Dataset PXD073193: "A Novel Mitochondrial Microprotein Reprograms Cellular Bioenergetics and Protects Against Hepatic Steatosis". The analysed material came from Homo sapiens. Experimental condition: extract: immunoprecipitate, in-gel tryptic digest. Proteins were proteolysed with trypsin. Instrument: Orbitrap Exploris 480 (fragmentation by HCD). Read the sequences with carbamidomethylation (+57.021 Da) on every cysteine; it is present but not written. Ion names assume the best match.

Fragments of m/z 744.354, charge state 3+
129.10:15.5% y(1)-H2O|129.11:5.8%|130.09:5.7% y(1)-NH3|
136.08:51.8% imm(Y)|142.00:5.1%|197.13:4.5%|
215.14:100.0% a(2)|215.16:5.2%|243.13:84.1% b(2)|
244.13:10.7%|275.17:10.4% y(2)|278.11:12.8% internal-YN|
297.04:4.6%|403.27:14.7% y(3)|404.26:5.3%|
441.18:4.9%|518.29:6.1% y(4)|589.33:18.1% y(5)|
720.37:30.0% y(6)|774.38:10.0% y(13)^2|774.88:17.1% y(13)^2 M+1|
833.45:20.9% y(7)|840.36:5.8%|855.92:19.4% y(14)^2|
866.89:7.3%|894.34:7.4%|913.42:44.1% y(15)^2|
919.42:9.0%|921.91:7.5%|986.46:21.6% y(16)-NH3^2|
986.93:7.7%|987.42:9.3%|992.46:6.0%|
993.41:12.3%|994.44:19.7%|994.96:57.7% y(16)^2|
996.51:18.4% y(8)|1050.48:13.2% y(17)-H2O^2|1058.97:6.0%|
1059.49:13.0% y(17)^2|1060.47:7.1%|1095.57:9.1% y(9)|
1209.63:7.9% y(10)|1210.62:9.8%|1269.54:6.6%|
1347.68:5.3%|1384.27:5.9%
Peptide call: LEYN[Deamidated]YNSHNVYIMADKQK, probability 90%
Molecular formula: C99H147N25O32S
Theoretical neutral mass: 2230.0365 Da
Share of listed intensity explained: 77%
From protein: Green fluorescent protein (GFP, P42212)
Position in protein: 141-158
Neutral mass: 2230.040 Da